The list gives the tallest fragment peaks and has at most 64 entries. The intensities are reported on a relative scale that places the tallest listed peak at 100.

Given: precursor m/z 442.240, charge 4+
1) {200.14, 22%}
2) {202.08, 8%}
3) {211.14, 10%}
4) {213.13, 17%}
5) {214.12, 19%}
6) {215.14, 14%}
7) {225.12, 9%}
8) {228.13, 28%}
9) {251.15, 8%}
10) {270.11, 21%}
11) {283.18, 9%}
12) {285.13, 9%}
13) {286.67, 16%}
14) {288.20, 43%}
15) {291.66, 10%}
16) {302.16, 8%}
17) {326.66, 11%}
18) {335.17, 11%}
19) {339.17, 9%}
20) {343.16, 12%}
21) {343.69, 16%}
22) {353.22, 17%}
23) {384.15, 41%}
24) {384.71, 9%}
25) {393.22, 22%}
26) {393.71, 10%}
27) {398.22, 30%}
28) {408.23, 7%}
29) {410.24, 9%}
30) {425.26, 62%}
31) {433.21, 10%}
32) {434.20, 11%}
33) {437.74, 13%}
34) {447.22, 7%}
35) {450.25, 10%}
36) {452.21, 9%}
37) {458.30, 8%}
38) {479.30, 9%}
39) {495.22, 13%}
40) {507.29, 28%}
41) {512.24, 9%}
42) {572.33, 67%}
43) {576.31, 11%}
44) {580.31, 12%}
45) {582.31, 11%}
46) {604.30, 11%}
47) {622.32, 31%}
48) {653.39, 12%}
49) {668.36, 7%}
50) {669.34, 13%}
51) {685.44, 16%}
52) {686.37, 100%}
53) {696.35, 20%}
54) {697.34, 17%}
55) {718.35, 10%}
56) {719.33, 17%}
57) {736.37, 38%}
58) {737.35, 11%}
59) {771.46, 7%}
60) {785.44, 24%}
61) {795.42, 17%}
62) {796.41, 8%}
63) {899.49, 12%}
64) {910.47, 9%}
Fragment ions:
214.12,internal-NV
215.14,a2
225.12,b2-H2O
251.15,internal-HL
270.11,internal-PGD
286.67,y4++
288.20,y2
343.16,internal-DNL
343.69,y5++
353.22,b3-H2O
384.15,internal-PGDN
384.71,y6-NH3++
393.22,y6++
398.22,internal-FHL
408.23,y3-NH3
425.26,y3
437.74,precursor-H2O++++
450.25,y7++
507.29,b5-H2O
572.33,y4
622.32,b6-H2O
669.34,y5-NH3
686.37,y5
736.37,b7-H2O
737.35,b7-NH3
785.44,y6
796.41,b14++
899.49,y7
Top candidate: ELKPGDNLNVNFHLR 99%
PTMs: none; Monoisotopic mass: 1764.9271 Da; Share of listed intensity explained: 62%; Bonds covered: 7 of 14; Protein's organism: Rattus norvegicus; Neutral mass: 1764.931 Da; Cleavage: one end was not made by the enzyme; Order not shown by the fragments: E1-L8

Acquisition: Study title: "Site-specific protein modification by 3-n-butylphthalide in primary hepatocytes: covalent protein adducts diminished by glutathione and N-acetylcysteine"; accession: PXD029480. Source organism: Rattus norvegicus. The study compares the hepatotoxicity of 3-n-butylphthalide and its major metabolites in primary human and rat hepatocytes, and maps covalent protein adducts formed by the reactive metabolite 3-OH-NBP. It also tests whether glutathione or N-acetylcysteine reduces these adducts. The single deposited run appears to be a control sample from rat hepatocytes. The sample was digested using trypsin. The instrument was Q Exactive HF-X.